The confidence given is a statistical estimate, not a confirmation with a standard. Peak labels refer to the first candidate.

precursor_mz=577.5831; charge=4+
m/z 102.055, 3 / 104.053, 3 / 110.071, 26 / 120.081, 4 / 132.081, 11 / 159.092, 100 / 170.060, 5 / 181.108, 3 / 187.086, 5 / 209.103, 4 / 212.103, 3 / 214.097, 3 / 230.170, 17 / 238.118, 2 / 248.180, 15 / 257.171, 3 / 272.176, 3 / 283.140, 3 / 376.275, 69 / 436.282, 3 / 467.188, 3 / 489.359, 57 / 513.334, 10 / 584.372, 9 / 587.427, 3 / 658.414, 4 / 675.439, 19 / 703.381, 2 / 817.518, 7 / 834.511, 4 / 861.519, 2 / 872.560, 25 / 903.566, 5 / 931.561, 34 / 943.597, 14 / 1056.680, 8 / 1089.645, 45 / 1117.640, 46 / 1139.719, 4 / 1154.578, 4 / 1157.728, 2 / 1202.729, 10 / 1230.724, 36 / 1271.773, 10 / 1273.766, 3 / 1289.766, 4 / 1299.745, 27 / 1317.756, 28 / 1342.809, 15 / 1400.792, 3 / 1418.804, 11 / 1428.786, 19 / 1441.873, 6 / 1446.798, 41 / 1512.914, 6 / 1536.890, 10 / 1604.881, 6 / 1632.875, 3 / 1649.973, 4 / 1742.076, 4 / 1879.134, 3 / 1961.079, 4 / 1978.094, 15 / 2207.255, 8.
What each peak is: imm(E) 102.055; imm(W) 159.092; whole tag 230.170; y1 376.275; y2 489.359; b1 587.427; y3-NH3 658.414; y3 675.439; b3 817.518; y4 861.519; a4 903.566; b4 931.561; a5 1089.645; b5 1117.640; a6 1202.729; b6 1230.724; a7 1289.766; b7-H2O 1299.745; b7 1317.756; a8 1418.804; b8-H2O 1428.786; b8 1446.798; a9 1604.881; b9 1632.875
Likeliest peptide: (+229.16)-K(+229.16)TENWLSEWWLK(+229.16)
ID confidence: 0.99
Could also be: none
Modified residues: a TMT 6/10/11-plex tag on the N-terminus, a TMT 6/10/11-plex tag on K1 and a TMT 6/10/11-plex tag on K12
Molecular formula: C102[13C]12H170N21[15N]3O26
Monoisotopic mass: 2306.3032 Da
Mass error: +0.1 ppm
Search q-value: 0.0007
Protein: Carnitine O-acetyltransferase (CRAT, P43155)
Protein positions: 93-104

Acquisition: The sample comes from Homo sapiens. Experimental condition: material: esophageal biopsy; multiplexed: Barrett's esophagus, paired adjacent normal and non-Barrett's control biopsies. Proteolysis was carried out with trypsin. Mass spectrometer: Q Exactive HF-X. Fragment m/z values are singly charged equivalents where a charge could be assigned, and as recorded otherwise.